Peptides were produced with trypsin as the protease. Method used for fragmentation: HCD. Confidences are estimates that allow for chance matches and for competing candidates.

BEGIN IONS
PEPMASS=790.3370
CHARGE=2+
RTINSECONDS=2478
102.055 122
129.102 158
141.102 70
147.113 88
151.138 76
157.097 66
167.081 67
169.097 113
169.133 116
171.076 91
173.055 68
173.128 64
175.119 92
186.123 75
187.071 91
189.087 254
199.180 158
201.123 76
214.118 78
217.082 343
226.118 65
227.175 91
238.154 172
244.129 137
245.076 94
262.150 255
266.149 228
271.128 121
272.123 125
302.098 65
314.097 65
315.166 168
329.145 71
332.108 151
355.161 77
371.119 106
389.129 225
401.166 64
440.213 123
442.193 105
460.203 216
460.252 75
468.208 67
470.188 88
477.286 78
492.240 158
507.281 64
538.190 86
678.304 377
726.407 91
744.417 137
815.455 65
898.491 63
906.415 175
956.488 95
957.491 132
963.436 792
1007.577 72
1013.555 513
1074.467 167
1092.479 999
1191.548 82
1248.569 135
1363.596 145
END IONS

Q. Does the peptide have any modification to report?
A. Yes. The peptide carries the following: deamidation on Q13.

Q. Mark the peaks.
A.
y1 +R: 175.119
y2 +S: 262.150
y4 +TQ(deam): 492.240
y6 +GE: 678.304
y8 +DL: 906.415
y9 +G: 963.436
y10 +E: 1092.479
y11 +V: 1191.548
y12 +G: 1248.569
y13 +D: 1363.596
b2 +SE: 217.082
b3 +D: 332.108
b4 +G: 389.129
y10-H2O: 1074.467
b3-H2O: 314.097
b4-H2O: 371.119
b5-H2O: 470.188
a2: 189.087
int(GV-CO): 129.102
int(GV): 157.097
int(DG): 173.055
int(EG): 187.071
int(ED): 245.076
int(DGV): 272.123
int(EDG): 302.098
int(EDGV): 401.166
imm E: 102.055

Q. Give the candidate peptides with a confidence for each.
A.
  SEDGVEGDLGETQ(deam)SR, 99%

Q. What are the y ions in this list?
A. y1, y2, y4, y6, y8, y9, y10, y11, y12 and y13.